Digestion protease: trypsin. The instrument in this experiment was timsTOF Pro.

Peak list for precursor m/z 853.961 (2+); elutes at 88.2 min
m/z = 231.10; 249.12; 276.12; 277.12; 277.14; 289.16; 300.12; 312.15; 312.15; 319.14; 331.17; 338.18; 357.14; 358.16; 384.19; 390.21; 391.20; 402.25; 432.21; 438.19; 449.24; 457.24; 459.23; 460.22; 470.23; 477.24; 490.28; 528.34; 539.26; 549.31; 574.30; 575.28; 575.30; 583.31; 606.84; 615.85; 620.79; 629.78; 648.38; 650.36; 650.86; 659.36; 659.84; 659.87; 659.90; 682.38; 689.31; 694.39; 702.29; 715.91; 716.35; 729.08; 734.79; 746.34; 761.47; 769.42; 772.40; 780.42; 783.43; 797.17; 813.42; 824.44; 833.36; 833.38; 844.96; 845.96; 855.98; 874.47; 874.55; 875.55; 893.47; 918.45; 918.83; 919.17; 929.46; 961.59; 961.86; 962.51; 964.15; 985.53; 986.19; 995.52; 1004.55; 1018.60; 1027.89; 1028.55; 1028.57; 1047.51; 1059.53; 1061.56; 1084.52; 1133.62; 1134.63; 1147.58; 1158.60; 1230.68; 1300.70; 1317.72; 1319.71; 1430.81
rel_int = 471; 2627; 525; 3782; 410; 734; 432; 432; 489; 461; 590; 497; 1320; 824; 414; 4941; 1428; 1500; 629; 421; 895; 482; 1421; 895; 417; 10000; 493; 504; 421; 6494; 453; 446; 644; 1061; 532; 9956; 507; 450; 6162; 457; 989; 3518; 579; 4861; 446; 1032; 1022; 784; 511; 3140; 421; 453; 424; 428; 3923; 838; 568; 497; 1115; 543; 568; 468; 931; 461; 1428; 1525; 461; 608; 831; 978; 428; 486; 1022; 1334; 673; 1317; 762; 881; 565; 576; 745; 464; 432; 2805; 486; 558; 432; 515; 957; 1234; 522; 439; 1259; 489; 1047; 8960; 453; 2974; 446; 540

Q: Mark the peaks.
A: 289.16: y2 +NR, 402.25: y3 +I, 549.31: y4 +F, 648.38: y5 +V, 761.47: y6 +I, 874.55: y7 +L, 961.59: y8 +S, 1018.60: y9 +G, 1133.62: y10 +D, 1230.68: y11 +P, 615.85: y11 2+, 1317.72: y12 +S, 659.36: y12 2+, 1430.81: y13 +L, 715.91: y13 2+, 780.42: y14 2+ +E, 277.12: b2 +FE, 390.21: b3 +L, 477.24: b4 +S, 574.30: b5 +P, 689.31: b6 +D, 746.34: b7 +G, 833.38: b8 +S, 1059.53: b10 +LI, 1158.60: b11 +V, 606.84: y11-H2O 2+, 1300.70: y12-NH3, 650.36: y12-H2O 2+, 650.86: y12-NH3 2+, 459.23: b4-H2O, 249.12: a2, 449.24: a4, 844.96: parent-H2O 2+, 300.12: SPD internal, 357.14: SPDG internal, 470.23: PDGSL internal, 583.31: PDGSLI internal, 659.87: y12 2+ isotope

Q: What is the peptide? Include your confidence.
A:
1. FELSPDGSLIVFINR | very strong

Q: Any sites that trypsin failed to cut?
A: Missed cleavages: none.

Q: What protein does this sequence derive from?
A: U3 small nucleolar RNA-associated protein 18-like protein (EDS130_LOCUS36550, A0A815LWK3, Adineta ricciae), residues 303 to 317.

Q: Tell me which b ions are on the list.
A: b2, b3, b4, b5, b6, b7, b8, b10 and b11.